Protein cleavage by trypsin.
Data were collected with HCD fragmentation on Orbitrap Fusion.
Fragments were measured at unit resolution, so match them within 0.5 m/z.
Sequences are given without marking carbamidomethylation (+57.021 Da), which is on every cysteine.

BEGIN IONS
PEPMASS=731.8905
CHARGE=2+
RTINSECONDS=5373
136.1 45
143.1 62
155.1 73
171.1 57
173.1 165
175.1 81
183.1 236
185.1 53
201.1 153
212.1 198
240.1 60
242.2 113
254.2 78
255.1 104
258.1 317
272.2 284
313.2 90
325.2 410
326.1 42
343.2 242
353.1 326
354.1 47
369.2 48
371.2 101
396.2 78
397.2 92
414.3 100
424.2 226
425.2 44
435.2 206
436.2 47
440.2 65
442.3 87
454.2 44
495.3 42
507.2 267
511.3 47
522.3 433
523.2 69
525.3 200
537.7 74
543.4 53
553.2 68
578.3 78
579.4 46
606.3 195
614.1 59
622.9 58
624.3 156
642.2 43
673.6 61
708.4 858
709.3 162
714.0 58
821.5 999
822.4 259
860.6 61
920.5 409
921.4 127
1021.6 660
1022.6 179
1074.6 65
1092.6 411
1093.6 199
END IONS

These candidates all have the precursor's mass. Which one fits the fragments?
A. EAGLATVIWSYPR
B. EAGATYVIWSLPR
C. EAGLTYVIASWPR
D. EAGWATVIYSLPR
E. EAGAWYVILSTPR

A: EAGLATVIWSYPR.

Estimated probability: 99%
Interpreted peaks: 136.1 immonium Y; 173.1 a2; 175.1 y1; 183.1 b2-H2O; 201.1 b2; 240.1 b3-H2O; 254.2 y2-H2O; 255.1 y2-NH3; 258.1 b3; 272.2 y2; 343.2 a4; 371.2 b4; 414.3 a5; 424.2 b5-H2O; 435.2 y3; 436.2 y3 M+1; 442.3 b5; 511.3 y8^2+; 522.3 y4; 523.2 y4 M+1; 525.3 b6-H2O; 543.4 b6; 622.9 y11-H2O^2+; 624.3 b7-H2O; 642.2 b7; 708.4 y5; 709.3 y5 M+1; 821.5 y6; 822.4 y6 M+1; 920.5 y7; 921.4 y7 M+1; 1021.6 y8; 1022.6 y8 M+1; 1074.6 y9-H2O; 1092.6 y9; 1093.6 y9 M+1